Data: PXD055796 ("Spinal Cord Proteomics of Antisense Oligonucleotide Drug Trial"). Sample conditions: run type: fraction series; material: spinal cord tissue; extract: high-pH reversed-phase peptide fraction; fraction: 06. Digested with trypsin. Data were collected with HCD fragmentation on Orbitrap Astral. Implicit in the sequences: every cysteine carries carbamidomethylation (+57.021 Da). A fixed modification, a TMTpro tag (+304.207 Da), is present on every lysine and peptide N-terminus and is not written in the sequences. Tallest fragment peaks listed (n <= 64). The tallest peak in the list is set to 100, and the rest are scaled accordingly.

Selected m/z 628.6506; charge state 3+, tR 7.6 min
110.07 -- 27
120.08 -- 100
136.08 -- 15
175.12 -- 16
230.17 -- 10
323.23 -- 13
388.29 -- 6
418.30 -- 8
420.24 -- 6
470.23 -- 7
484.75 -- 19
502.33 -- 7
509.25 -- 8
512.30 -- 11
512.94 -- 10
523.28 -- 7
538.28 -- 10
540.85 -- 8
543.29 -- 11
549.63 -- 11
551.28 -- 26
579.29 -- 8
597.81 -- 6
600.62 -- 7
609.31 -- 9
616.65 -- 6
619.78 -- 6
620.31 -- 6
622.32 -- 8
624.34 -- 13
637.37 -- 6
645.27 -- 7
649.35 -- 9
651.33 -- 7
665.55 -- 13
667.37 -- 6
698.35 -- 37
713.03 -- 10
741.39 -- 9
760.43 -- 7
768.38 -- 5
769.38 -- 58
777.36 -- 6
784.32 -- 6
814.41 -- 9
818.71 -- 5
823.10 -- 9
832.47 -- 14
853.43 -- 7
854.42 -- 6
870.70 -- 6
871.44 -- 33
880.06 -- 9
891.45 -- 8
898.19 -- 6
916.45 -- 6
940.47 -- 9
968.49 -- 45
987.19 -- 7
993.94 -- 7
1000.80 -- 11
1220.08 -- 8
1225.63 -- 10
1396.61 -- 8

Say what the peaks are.
175.12 (y1), 814.41 (y7), 871.44 (y8), 968.49 (y9), 484.75 (y9++), 551.28 (b2), 698.35 (b3), 769.38 (b4), 916.45 (b5), 609.31 (y5-NH3), 853.43 (y8-H2O), 523.28 (a2), 741.39 (a4), 110.07 (Imm-H), 120.08 (Imm-F)

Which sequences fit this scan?
1. MDFAFPGSTNSLHR (0.99)